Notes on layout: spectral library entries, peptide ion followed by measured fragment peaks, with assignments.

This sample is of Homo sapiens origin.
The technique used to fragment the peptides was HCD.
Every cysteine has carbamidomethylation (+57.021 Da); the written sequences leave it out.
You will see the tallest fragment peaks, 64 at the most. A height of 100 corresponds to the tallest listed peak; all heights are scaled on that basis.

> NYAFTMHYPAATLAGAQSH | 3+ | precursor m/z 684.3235
110.072,30 = Imm-H
120.082,6 = Imm-F
136.077,44 = Imm-Y
146.061,7
147.694,3
156.078,29 = y1
157.133,4
184.072,4
186.496,4
187.144,8 = internal TL-CO
215.141,4 = internal TL
225.100,4 = y2-H2O
229.120,4
233.092,9
236.264,3
239.096,5
243.110,36 = y2
250.120,100 = y5++
255.022,4
257.125,4 = internal GAQ
273.135,5 = internal HY-CO
278.115,41 = b2
284.010,5
301.130,6 = internal HY
332.971,5
349.153,32 = b3
353.159,5 = y3-H2O
355.071,9
355.165,5
359.030,18
370.155,6 = internal TMH
371.170,8 = y3
429.091,17
432.171,5 = internal MHY
499.229,56 = y5
531.250,5
537.284,7
543.247,5
570.265,81 = y6
572.135,5
588.262,17
652.796,20
662.316,6
677.302,5
680.288,7
723.327,7
751.327,23
752.345,6
778.371,5 = y15++
784.390,7 = y8
842.902,6 = y16-H2O++
851.911,15 = y16++
887.426,24 = y17++
902.461,6
919.420,8
991.463,6
1023.528,49 = y11
1028.435,9 = b8
1039.475,6
1121.458,6
1186.588,8 = y12
1324.613,7
1350.611,9 = b12-H2O
1351.594,8 = b12-NH3
Chance of being right: 99%